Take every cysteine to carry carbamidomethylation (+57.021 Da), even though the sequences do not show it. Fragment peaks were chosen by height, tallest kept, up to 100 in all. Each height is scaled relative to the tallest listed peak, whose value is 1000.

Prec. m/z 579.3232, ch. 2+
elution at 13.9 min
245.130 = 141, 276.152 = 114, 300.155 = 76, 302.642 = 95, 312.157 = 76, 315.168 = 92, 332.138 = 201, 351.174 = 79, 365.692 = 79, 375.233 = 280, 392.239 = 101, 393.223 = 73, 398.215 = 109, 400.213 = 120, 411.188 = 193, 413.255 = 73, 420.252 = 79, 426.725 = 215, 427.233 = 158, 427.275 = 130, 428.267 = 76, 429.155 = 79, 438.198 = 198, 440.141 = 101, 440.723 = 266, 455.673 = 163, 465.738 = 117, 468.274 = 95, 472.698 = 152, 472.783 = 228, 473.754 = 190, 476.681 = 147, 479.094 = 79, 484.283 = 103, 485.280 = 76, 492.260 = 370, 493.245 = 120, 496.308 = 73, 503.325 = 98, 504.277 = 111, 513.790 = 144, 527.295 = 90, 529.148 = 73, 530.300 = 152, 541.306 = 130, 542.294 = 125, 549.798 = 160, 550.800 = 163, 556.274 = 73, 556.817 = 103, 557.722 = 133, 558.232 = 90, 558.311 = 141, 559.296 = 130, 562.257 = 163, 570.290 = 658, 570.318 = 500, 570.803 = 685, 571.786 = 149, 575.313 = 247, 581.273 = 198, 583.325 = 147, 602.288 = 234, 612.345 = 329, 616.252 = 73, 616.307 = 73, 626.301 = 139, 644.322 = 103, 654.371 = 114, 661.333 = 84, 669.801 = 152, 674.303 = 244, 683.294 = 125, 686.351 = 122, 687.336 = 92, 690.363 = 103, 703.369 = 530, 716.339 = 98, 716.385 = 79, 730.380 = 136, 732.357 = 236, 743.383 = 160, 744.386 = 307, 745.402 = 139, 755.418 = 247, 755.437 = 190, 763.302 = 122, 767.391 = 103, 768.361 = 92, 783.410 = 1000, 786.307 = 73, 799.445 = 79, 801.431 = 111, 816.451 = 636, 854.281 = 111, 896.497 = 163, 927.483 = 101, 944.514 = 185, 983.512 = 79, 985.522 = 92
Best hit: GRQLQAEISR - very strong
Molecular formula: C47H84N18O16
Peaks accounted for: b7 at 783.410, precursor-NH3^2 at 570.803, y7 at 816.451, y6 at 703.369, precursor-H2O^2 at 570.318, b9^2 at 492.260, y3 at 375.233, y5 at 575.313, a7 at 755.418, y8 at 944.514, b8 at 896.497, b5 at 583.325, y9-NH3^2 at 542.294, y6-NH3 at 686.351, y7-NH3^2 at 400.213, b6 at 654.371, y4 at 504.277, y8-NH3 at 927.483, y7-NH3 at 799.445, b9 at 983.512

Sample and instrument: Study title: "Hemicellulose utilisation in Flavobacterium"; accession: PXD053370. In terms of species, the sample is from Flavobacterium sp. F52. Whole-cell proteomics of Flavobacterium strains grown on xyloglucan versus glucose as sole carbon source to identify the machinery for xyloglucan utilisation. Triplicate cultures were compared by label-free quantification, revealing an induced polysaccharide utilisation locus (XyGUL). Conditions of this sample: strain: DSM2064 (UW101); material: whole cells; medium: minimal A medium with glucose. Proteins were proteolysed with trypsin. Run on Orbitrap Fusion.